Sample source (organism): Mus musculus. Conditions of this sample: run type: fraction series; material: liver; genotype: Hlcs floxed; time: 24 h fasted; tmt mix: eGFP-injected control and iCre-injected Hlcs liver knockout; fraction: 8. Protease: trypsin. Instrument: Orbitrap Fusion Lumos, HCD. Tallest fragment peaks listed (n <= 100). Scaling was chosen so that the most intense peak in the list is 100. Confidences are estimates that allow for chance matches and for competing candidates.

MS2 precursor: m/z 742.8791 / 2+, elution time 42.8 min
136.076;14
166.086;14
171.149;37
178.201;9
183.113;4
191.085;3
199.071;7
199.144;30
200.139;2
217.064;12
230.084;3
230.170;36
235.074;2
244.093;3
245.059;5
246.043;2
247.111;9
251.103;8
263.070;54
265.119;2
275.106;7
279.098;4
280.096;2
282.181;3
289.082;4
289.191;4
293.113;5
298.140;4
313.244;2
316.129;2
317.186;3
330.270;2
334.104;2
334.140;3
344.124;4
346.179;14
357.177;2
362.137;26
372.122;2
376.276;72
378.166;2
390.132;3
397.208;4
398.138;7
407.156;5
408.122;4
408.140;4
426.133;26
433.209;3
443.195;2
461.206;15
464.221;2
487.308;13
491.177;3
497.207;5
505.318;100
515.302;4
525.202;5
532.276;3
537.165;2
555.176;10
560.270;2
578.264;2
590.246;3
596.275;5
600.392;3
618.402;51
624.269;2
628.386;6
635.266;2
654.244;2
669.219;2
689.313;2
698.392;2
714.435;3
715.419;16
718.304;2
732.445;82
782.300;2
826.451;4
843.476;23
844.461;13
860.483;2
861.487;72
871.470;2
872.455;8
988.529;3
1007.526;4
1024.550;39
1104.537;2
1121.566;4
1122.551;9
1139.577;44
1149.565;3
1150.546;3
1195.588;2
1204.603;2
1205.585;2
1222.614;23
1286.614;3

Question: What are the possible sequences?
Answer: VVM(ox)DYENLEK(tmt)
Reliability: secure

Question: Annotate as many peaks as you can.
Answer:
  505.318 y2+
  732.445 y4+
  376.276 y1+
  861.487 y5+
  263.070 internal M(ox)D
  618.402 y3+
  1139.577 y7+
  1024.550 y6+
  171.149 a2+
  230.170 tag ion
  199.144 b2+
  362.137 internal VM(ox)D
  426.133 internal M(ox)DY
  843.476 y5-H2O+
  1222.614 y8-CH4SO+
  715.419 y4-NH3+
  461.206 b4+
  136.076 immonium Y
  346.179 b3+
  487.308 y2-H2O+
  844.461 y5-NH3+
  555.176 internal M(ox)DYE
  1122.551 y7-NH3+
  247.111 internal VM(ox)
  251.103 internal DY-CO
  293.113 internal YE
  407.156 internal YEN
  596.275 a5+
  525.202 internal VM(ox)DY
  1121.566 y7-H2O+
  408.140 internal DYE
  397.208 b4-CH4SO+
  1007.526 y6-NH3+
  279.098 internal DY
  282.181 b3-CH4SO+
  390.132 internal DYE-H2O
  244.093 internal EN
  1286.614 y8+
  433.209 a4+
  714.435 y4-H2O+
  600.392 y3-H2O+
  624.269 b5+
  265.119 internal YE-CO
  443.195 b4-H2O+
  689.313 b6-CH4SO+
  357.177 internal ENL
  560.270 b5-CH4SO+
  235.074 internal M(ox)D-CO

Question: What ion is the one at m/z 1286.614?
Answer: The ion observed at m/z 1286.614 is y8+. It represents the last 8 residues (MDYENLEK), charge 1+.

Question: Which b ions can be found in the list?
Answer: b2, b3, b4 and b5.